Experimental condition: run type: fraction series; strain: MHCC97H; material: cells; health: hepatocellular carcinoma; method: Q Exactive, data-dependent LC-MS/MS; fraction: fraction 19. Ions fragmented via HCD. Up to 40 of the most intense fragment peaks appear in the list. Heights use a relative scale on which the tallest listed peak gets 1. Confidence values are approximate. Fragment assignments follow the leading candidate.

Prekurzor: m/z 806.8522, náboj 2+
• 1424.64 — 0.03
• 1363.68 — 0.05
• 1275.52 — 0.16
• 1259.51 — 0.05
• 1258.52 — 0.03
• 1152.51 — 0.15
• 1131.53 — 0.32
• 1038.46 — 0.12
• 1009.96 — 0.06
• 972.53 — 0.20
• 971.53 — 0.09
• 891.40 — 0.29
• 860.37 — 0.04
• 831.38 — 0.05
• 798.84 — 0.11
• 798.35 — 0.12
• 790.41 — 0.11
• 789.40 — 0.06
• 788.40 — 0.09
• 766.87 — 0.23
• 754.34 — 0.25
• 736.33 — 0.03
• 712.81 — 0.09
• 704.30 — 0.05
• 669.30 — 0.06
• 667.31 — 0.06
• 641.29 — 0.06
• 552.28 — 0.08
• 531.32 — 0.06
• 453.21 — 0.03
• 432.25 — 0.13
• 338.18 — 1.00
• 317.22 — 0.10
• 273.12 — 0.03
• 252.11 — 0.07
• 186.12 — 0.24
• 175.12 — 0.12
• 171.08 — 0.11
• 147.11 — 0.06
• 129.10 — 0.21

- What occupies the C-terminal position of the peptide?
  The residue is arginine (R).

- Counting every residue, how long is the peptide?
  The peptide has 14 residues.

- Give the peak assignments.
  338.18 [y2], 891.40 [y7], 754.34 [y6], 1275.52 [b12], 1152.51 [y9], 175.12 [y1], 1038.46 [y8], 798.35 [prec-17(2+)], 171.08 [b2-18], 712.81 [y12(2+)], 552.28 [y4], 667.31 [y5], 669.30 [y11(2+)], 704.30 [b7-18], 453.21 [y3], 736.33 [y6-18], 1424.64 [y12], 273.12 [int(SGQ)]

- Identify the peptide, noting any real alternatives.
  STSGQNFHSDVDYR (99%)

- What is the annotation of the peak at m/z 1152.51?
  The signal at m/z 1152.51 is annotated y9: the last 9 residues (NFHSDVDYR), charge 1+.